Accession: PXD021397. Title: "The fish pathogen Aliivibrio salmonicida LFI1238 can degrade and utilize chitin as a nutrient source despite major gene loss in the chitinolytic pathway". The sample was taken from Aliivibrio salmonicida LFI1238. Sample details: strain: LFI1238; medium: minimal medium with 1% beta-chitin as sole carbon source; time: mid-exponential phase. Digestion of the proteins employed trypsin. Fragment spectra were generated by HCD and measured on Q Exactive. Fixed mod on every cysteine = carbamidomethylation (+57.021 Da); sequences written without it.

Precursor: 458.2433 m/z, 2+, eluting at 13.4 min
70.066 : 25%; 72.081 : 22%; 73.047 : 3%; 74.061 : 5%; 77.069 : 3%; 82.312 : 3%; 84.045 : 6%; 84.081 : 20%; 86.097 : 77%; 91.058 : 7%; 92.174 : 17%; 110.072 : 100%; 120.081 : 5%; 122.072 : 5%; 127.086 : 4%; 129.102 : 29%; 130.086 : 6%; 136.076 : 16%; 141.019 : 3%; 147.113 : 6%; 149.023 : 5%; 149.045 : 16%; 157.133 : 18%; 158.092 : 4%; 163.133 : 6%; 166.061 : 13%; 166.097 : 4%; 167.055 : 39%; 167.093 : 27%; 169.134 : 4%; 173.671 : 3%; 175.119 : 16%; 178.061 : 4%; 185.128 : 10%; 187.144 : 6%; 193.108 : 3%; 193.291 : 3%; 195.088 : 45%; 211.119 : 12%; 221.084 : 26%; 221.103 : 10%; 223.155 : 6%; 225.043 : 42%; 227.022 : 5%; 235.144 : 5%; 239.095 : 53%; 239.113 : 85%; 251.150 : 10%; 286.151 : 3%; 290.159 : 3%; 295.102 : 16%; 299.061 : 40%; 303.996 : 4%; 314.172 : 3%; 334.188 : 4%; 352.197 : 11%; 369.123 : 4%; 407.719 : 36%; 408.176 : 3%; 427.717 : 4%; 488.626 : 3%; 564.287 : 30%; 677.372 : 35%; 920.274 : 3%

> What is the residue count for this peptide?
A total of 7 residues.

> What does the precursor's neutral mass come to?
By the relation M = (m/z − 1.00728) × 2, M is 914.472 Da.

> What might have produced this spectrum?
* THINFQR | almost certain, 98%

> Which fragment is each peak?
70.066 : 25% [unassigned]; 72.081 : 22% [unassigned]; 73.047 : 3% [unassigned]; 74.061 : 5% [a1]; 77.069 : 3% [unassigned]; 82.312 : 3% [unassigned]; 84.045 : 6% [imm(Q-17)]; 84.081 : 20% [unassigned]; 86.097 : 77% [imm(L/I)]; 91.058 : 7% [unassigned]; 92.174 : 17% [unassigned]; 110.072 : 100% [imm(H)]; 120.081 : 5% [imm(F)]; 122.072 : 5% [unassigned]; 127.086 : 4% [unassigned]; 129.102 : 29% [unassigned]; 130.086 : 6% [unassigned]; 136.076 : 16% [unassigned]; 141.019 : 3% [unassigned]; 147.113 : 6% [unassigned]; 149.023 : 5% [unassigned]; 149.045 : 16% [unassigned]; 157.133 : 18% [unassigned]; 158.092 : 4% [y1-17]; 163.133 : 6% [unassigned]; 166.061 : 13% [unassigned]; 166.097 : 4% [unassigned]; 167.055 : 39% [unassigned]; 167.093 : 27% [unassigned]; 169.134 : 4% [unassigned]; 173.671 : 3% [unassigned]; 175.119 : 16% [y1]; 178.061 : 4% [unassigned]; 185.128 : 10% [unassigned]; 187.144 : 6% [unassigned]; 193.108 : 3% [unassigned]; 193.291 : 3% [unassigned]; 195.088 : 45% [unassigned]; 211.119 : 12% [a2]; 221.084 : 26% [unassigned]; 221.103 : 10% [b2-18]; 223.155 : 6% [int(HI-28)]; 225.043 : 42% [unassigned]; 227.022 : 5% [unassigned]; 235.144 : 5% [unassigned]; 239.095 : 53% [unassigned]; 239.113 : 85% [b2]; 251.150 : 10% [int(HI)]; 286.151 : 3% [y2-17]; 290.159 : 3% [unassigned]; 295.102 : 16% [unassigned]; 299.061 : 40% [unassigned]; 303.996 : 4% [unassigned]; 314.172 : 3% [unassigned]; 334.188 : 4% [b3-18]; 352.197 : 11% [b3]; 369.123 : 4% [unassigned]; 407.719 : 36% [y6^2]; 408.176 : 3% [unassigned]; 427.717 : 4% [unassigned]; 488.626 : 3% [unassigned]; 564.287 : 30% [y4]; 677.372 : 35% [y5]; 920.274 : 3% [unassigned]

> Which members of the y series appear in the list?
y1, y4, y5 and y6.

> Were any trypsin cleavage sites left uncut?
Count: 0.

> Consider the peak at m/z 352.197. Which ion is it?
m/z 352.197, ion b3, the first 3 residues (THI), charge 1+.

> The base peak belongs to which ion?
Peak at m/z 110.072, assigned imm(H): the immonium ion of histidine.